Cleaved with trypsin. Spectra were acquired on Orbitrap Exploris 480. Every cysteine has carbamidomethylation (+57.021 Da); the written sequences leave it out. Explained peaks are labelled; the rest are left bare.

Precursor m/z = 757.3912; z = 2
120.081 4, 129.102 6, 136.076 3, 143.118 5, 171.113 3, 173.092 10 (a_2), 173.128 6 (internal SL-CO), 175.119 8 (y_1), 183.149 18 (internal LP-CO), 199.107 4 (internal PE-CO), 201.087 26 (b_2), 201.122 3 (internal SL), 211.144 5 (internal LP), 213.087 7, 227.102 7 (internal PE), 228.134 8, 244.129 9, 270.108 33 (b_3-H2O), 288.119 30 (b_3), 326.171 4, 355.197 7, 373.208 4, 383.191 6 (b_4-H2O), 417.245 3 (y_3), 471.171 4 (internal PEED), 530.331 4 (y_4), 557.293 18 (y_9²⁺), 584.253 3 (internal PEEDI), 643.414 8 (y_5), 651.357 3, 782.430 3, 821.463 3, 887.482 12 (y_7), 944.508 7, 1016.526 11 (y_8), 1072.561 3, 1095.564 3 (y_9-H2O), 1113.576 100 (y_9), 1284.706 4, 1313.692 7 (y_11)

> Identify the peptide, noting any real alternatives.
{"AESLPEEDIILER": "99%"}

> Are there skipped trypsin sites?
No missed sites.